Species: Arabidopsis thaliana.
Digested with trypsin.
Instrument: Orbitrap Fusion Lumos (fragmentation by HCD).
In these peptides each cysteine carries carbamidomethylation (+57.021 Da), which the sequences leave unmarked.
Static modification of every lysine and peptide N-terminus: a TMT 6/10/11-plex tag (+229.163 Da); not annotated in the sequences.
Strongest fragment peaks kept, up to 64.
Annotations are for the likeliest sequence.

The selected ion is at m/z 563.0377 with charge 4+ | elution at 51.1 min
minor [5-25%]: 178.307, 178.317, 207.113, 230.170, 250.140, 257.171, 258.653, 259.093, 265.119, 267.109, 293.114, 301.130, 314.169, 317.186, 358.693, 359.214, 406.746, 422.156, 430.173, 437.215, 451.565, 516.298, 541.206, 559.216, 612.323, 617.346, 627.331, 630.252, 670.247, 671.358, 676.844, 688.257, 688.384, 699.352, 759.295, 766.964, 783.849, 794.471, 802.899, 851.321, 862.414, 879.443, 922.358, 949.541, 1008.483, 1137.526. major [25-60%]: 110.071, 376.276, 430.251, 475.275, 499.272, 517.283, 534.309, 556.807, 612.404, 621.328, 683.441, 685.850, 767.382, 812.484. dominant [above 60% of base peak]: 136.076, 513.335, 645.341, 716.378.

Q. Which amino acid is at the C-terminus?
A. K (lysine).

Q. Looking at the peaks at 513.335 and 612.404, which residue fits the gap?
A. The gap is 99.069, which matches valine (V), residue mass 99.068.

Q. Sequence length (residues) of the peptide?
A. It has 15 residues.

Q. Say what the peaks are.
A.
mz,ion
136.076,Y immonium
645.341,b4
716.378,b5
513.335,y2
376.276,y1
475.275,y6 2+
517.283,b3
683.441,y4
685.850,y9 2+
430.251,b2
812.484,y5
499.272,b3-H2O
556.807,y7 2+
612.404,y3
767.382,y10 2+
621.328,y8 2+
110.071,H immonium
676.844,y9-H2O 2+
230.170,whole tag
257.171,y2 2+
802.899,y11 2+
612.323,y8-H2O 2+
430.173,internal EYH
617.346,a4
688.384,a5
359.214,b1
699.352,b5-NH3
949.541,y6
559.216,internal EEYH
265.119,internal YE-CO
627.331,b4-H2O
293.114,internal YE
301.130,internal YH
879.443,b6
267.109,internal HE
406.746,y5 2+
794.471,y5-H2O
437.215,internal HEAV
862.414,b6-NH3
1008.483,b7
259.093,internal EE
317.186,y6 3+
422.156,internal YEE
1137.526,b8
783.849,b11 2+

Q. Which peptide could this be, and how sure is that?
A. EASQAYEEYHEAVHK, almost certain